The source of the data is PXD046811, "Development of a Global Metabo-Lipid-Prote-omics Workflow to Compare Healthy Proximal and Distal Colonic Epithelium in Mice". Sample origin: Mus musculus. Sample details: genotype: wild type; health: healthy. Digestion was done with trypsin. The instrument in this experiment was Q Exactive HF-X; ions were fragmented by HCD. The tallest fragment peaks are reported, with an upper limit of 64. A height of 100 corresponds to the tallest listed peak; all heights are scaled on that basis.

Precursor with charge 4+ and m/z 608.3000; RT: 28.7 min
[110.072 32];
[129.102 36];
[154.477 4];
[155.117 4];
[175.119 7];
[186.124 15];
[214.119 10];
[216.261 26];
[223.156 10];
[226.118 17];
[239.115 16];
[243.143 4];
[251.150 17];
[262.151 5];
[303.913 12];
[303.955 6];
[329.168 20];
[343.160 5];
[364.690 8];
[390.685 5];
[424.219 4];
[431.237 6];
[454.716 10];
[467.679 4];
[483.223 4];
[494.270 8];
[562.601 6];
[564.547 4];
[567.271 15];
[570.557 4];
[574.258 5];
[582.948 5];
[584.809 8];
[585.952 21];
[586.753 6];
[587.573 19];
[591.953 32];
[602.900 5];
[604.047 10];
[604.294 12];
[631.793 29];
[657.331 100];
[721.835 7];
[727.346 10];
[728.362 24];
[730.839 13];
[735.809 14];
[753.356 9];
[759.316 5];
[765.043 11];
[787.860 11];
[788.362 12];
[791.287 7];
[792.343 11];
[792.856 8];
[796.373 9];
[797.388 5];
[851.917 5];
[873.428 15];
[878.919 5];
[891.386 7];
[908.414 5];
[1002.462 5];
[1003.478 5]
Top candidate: HLEQRDEPQEPTNKAPEQQR
Chance of being right: 99%
Runners-up: nothing close
Monoisotopic mass: 2429.1684 Da
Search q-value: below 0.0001
Source protein: Nucleoprotein TPR (Tpr, F6ZDS4)
Organism: Mus musculus
Observed mass: 2429.171 Da
Fragment assignments: 175.119 y1+, 431.237 y3+, 657.331 y5+, 329.168 y5++, 728.362 y6+, 364.690 y6++, 584.809 y10++, 727.346 y18+++, 765.043 y19+++, 251.150 b2+, 908.414 b7+, 454.716 b7++, 567.271 b9++, 631.793 b10++, 730.839 b12++, 787.860 b13++, 851.917 b14++, 591.953 b15+++, 891.386 b7-NH3+, 721.835 b12-H2O++, 878.919 b15-NH3++, 223.156 a2+, 604.047 p-NH3++++, 226.118 PQ internal, 243.143 NK internal, 483.223 PEQQ internal, 110.072 imm. H, 604.294 p-NH3++++ isotope, 788.362 b13++ isotope